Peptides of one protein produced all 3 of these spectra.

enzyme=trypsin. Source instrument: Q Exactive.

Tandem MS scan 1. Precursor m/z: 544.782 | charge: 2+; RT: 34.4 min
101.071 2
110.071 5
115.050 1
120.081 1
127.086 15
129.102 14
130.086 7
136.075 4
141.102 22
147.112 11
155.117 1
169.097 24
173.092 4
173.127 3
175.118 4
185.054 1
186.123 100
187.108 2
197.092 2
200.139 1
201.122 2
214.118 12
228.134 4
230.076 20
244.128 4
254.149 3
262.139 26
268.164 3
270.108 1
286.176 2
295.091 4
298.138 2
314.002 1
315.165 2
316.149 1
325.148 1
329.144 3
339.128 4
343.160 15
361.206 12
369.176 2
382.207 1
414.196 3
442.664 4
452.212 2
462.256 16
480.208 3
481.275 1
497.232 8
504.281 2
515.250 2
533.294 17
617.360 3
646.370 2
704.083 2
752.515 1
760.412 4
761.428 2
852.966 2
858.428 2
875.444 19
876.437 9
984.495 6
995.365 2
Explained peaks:
* 147.112 = y1+ +K
* 262.139 = y2+ +D
* 361.206 = y3+ +V
* 462.256 = y4+ +T
* 533.294 = y5+ +A
* 646.370 = y6+ +L
* 760.412 = y7+ +N
* 875.444 = y8+ +D
* 214.118 = b2+ +NV
* 329.144 = b3+ +D
* 129.102 = y1-H2O+
* 130.086 = y1-NH3+
* 244.128 = y2-H2O+
* 197.092 = b2-NH3+
* 186.123 = a2+
* 173.092 = AT internal
* 173.127 = TV-CO internal
* 200.139 = NL-CO internal
* 201.122 = TV internal
* 228.134 = NL internal
* 230.076 = DN internal
* 268.164 = LAT-H2O internal
* 286.176 = LAT internal
* 298.138 = TVD-H2O internal
* 316.149 = TVD internal
* 343.160 = DNL internal
* 414.196 = DNLA internal
Best match: NVDNLATVDK
How sure: firm, 99%

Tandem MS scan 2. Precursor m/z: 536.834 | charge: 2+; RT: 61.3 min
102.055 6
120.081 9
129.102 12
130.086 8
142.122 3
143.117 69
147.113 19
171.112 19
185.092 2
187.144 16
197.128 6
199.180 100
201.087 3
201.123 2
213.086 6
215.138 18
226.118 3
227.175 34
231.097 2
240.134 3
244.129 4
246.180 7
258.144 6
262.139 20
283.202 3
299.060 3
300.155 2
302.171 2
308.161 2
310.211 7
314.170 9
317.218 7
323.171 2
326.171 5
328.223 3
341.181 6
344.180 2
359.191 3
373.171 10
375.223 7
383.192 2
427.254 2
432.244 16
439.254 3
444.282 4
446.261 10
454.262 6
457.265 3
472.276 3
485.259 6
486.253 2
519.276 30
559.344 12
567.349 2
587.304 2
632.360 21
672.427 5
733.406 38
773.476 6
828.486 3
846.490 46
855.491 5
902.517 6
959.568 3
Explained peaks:
* 147.113 = y1+ +K
* 262.139 = y2+ +D
* 375.223 = y3+ +L
* 432.244 = y4+ +G
* 519.276 = y5+ +S
* 632.360 = y6+ +L
* 733.406 = y7+ +T
* 846.490 = y8+ +I
* 959.568 = y9+ +I
* 227.175 = b2+ +LI
* 129.102 = y1-H2O+
* 130.086 = y1-NH3+
* 244.129 = y2-H2O+
* 828.486 = y8-H2O+
* 199.180 = a2+
* 187.144 = IT-CO internal
* 197.128 = IT-H2O internal
* 201.123 = LS internal
* 215.138 = IT internal
* 240.134 = LSG-H2O internal
* 258.144 = LSG internal
* 302.171 = TLS internal
* 310.211 = IIT-H2O internal
* 328.223 = IIT internal
* 359.191 = TLSG internal
* 373.171 = SGLD internal
Best match: LIITLSGLDK
How sure: firm, 99%
Further peaks fit a co-eluting peptide: GIETIIEAVK (2+, m/z 536.82): b2+ 171.112, y2+ 246.180, b3+ 300.155, y3+ 317.218, y4+ 446.261, y5+ 559.344, y6+ 672.427, y7+ 773.476, y8+ 902.517

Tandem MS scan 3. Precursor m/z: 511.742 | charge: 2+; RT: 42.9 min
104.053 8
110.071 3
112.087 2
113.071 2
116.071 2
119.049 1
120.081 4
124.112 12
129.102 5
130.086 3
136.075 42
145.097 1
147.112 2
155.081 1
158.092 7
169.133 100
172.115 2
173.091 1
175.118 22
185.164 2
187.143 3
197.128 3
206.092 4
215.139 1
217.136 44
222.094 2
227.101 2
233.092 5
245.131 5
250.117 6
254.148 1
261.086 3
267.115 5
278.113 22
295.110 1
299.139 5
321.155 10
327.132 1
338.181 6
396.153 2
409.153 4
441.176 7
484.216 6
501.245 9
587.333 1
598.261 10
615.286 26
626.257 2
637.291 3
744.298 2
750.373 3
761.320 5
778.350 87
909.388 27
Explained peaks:
* 175.118 = y1+ +R
* 338.181 = y2+ +Y
* 501.245 = y3+ +Y
* 615.286 = y4+ +N
* 778.350 = y5+ +Y
* 909.388 = y6+ +M
* 245.131 = b2+ +LM
* 158.092 = y1-NH3+
* 321.155 = y2-NH3+
* 484.216 = y3-NH3+
* 598.261 = y4-NH3+
* 761.320 = y5-NH3+
* 217.136 = a2+
* 250.117 = YN-CO internal
* 267.115 = MY-CO internal
* 278.113 = YN internal
* 295.110 = MY internal
* 299.139 = YY-CO internal
* 327.132 = YY internal
* 409.153 = MYN internal
* 441.176 = YNY internal
* 104.053 = imm M
* 112.087 = imm R-NH3
* 136.075 = imm Y
Best match: LMYNYYR
How sure: firm, 99%

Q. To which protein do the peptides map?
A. Lipoprotein (HMPREF9195_01444, A0AA87NQL0, Treponema medium).

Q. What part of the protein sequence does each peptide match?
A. NVDNLATVDK (215-224), LMYNYYR (257-263), LIITLSGLDK (729-738).

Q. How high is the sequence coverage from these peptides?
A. Sequence coverage is 4% (27 of 770 residues).